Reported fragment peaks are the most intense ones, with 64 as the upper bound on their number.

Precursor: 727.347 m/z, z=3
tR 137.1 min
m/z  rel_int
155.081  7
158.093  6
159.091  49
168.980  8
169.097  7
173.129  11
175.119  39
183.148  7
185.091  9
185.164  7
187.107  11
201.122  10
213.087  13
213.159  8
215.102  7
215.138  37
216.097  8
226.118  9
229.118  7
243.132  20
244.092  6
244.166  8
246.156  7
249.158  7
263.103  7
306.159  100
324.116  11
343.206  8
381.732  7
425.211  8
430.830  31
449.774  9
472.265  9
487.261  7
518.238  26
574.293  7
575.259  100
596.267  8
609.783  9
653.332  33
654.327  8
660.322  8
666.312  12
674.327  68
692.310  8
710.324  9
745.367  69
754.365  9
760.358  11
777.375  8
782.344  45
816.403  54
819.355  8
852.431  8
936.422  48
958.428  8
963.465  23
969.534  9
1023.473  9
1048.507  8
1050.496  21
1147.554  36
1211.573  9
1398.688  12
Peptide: IETDHWPGPPSFAAVGPDMR
Reliability: 99%
Molecular formula: C98H142N26O29S
Matched intensity: 66%
Cleavages seen: 14 of 19
Observed mass: 2179.019 Da
Order not fixed by the main ion series: I1-E2, T3-H5, P7-G8, P17-D18
Assigned peaks: {"int. PG": 155.081, "y(1)-NH3": 158.093, "imm. W": 159.091, "y(1)": 175.119, "int. PS": 185.091, "int. PD": 213.087, "a(2)": 215.138, "b(2)": 243.132, "y(2)": 306.159, "y(4)": 518.238, "y(5)": 575.259, "b(5)": 596.267, "y(6)": 674.327, "y(7)": 745.367, "b(6)": 782.344, "y(8)": 816.403, "b(8)": 936.422, "y(9)": 963.465, "y(10)": 1050.496, "y(11)": 1147.554, "y(14)": 1398.688}

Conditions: The study's record names Macaca mulatta and Rattus norvegicus. Experimental condition: material: dorsolateral prefrontal cortex; time: 25.3 years of age; age group: aged; extract: heat-stable fraction, total lysate (unenriched). Proteins were subjected to digestion with trypsin. MS/MS acquired on Q Exactive.